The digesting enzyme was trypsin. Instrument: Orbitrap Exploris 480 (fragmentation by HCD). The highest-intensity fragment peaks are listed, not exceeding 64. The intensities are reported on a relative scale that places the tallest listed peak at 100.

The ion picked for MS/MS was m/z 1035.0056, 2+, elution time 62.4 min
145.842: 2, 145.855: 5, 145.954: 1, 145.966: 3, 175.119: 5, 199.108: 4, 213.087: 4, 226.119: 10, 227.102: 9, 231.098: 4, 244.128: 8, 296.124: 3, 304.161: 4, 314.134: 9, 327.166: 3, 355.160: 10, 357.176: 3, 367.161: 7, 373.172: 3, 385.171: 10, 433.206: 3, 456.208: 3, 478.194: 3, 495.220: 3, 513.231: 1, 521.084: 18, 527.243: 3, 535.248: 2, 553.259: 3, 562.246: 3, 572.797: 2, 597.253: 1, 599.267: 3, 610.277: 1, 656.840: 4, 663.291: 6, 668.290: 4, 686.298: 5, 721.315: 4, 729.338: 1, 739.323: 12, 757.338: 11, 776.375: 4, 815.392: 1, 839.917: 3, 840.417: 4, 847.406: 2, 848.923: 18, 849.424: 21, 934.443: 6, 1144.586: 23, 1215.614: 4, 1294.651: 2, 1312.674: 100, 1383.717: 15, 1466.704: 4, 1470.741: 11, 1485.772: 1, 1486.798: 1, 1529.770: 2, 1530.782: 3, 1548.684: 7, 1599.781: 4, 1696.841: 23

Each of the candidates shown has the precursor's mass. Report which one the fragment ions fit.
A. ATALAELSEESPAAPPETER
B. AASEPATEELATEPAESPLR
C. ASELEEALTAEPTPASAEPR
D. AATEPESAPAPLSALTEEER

AATEPESAPAPLSALTEEER, labeled D. Matched b and y ion counts: 3 for A, 6 for B, 1 for C and 23 for D.

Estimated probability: 99%
Peak annotations: 175.119 (y1) | 199.108 (int. EP-CO) | 213.087 (int. TE-H2O) | 226.119 (b3-H2O) | 227.102 (int. EP) | 231.098 (int. TE) | 244.128 (b3) | 296.124 (int. PES-H2O) | 304.161 (y2) | 314.134 (int. PES) | 327.166 (int. SAPA) | 355.160 (b4-H2O) | 373.172 (b4) | 385.171 (int. PESA) | 433.206 (y3) | 553.259 (int. PESAPA) | 562.246 (y4) | 572.797 (y10^2) | 599.267 (b6) | 656.840 (y12^2) | 663.291 (y5) | 668.290 (b7-H2O) | 686.298 (b7) | 729.338 (a8) | 739.323 (b8-H2O) | 757.338 (b8) | 776.375 (y6) | 839.917 (y16-H2O^2) | 840.417 (y16-NH3^2) | 847.406 (y7) | 848.923 (y16^2) | 849.424 (y16^2 M+1) | 934.443 (y8) | 1144.586 (y10) | 1215.614 (y11) | 1294.651 (y12-H2O) | 1312.674 (y12) | 1383.717 (y13) | 1470.741 (y14) | 1599.781 (y15) | 1696.841 (y16)